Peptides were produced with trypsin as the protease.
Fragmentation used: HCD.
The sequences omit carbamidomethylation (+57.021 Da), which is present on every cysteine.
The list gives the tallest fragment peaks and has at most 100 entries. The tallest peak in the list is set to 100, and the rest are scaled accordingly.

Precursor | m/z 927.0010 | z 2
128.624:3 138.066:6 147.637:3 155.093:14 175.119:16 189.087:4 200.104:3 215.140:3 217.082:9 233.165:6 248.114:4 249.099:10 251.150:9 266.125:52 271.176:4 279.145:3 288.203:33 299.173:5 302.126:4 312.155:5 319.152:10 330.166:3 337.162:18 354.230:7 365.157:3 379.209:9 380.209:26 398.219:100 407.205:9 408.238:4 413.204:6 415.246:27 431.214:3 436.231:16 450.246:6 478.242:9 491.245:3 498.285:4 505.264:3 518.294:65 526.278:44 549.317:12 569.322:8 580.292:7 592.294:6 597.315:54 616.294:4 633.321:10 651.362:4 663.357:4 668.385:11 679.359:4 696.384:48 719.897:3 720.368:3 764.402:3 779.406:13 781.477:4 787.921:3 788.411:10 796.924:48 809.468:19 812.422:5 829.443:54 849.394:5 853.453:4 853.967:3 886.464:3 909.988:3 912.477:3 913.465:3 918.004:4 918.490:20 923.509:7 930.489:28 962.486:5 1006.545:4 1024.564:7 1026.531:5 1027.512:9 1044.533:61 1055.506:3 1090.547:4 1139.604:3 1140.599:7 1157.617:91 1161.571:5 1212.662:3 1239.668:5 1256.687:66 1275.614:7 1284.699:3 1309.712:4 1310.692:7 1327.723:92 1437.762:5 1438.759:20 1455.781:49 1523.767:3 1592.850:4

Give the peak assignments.
398.22 [b3], 1327.72 [y12], 1157.62 [y10], 1256.69 [y11], 518.29 [y4], 1044.53 [y9], 829.44 [y7], 597.32 [b5], 266.13 [int. HQ], 1455.78 [y13], 696.38 [b6], 796.92 [y14²⁺], 526.28 [b4], 288.20 [y2], 930.49 [y8], 380.21 [b3-H2O], 918.49 [parent-NH3²⁺], 1438.76 [y13-NH3], 809.47 [b7], 337.16 [int. HQA], 436.23 [int. HQAV], 175.12 [y1], 668.39 [a6], 633.32 [y5], 788.41 [y14-NH3²⁺], 251.15 [int. LH], 379.21 [int. LHQ], 1027.51 [y9-NH3], 569.32 [a5], 1140.60 [y10-NH3], 1310.69 [y12-NH3], 923.51 [b8], 1024.56 [b9], 580.29 [b5-NH3], 233.17 [a2], 413.20 [int. TPVD], 450.25 [int. LHQA], 312.16 [int. PVD], 299.17 [int. QAV], 1437.76 [y13-H2O], 812.42 [y7-NH3], 1026.53 [y9-H2O], 1239.67 [y11-NH3], 679.36 [b6-NH3], 1592.85 [y14], 498.29 [a4], 781.48 [a7], 271.18 [y2-NH3], 918.00 [parent-H2O²⁺], 1309.71 [y12-H2O], 1006.55 [b9-H2O], 616.29 [y5-NH3], 912.48 [y8-H2O], 787.92 [y14-H2O²⁺], 1139.60 [y10-H2O], 200.10 [int. QA], 913.47 [y8-NH3]

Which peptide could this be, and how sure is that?
#1 FLHQAVLNTPVDTEIR [firm]
Further peaks fit a co-eluting peptide: SEITFNAQLEQSTEQK (2+, m/z 926.95): 217.08 [b2], 330.17 [b3], 431.21 [b4], 505.26 [y4], 592.29 [y5], 849.39 [y7], 962.49 [y8], 1161.57 [y10], 1275.61 [y11]